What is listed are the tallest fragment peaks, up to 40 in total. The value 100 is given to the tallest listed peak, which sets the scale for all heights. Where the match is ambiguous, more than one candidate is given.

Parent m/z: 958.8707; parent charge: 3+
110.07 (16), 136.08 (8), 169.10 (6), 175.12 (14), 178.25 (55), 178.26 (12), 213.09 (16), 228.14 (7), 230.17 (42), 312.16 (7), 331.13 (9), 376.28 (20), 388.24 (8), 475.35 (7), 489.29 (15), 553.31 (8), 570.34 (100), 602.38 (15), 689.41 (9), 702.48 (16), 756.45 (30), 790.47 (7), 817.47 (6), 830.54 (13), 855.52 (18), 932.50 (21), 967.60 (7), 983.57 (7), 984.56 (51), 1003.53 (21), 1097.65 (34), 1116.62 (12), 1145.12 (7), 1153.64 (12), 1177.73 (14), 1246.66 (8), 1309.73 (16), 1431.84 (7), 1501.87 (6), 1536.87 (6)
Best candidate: (tmt)-SATLSQDAIEQAAGFLK(tmt)DPAVQR (99%)
Modifications: a TMT 6/10/11-plex tag on the N-terminus and a TMT 6/10/11-plex tag on K17; Formula: C120[13C]8H210N32[15N]2O40; Precursor mass error: +8.7 ppm; Cleavages seen: 11 of 22; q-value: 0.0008; Organism: Desulfitobacterium hafniense; Observed mass: 2873.590 Da; Order taken from the database: S1-A2, E10-Q11, A12-D18, P19-Q22
Interpreted peaks: y1+ at 175.12 | tag ion at 230.17 | int. SQD at 331.13 | b2+ at 388.24 | b3+ at 489.29 | y5-NH3+ at 553.31 | y5+ at 570.34 | b4+ at 602.38 | b5+ at 689.41 | b6+ at 817.47 | b7+ at 932.50 | b8+ at 1003.53 | b9+ at 1116.62 | y12+ at 1501.87

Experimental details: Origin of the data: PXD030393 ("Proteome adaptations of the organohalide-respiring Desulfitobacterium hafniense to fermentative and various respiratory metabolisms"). The sample derives from Desulfitobacterium hafniense DCB-2. Recorded for this sample: strain: DCB-2; material: cells; extract: OFF-Gel peptide fraction; fraction: 02. The sample was digested using trypsin. Peptides were fragmented with HCD and the spectra were recorded on Orbitrap Fusion Lumos.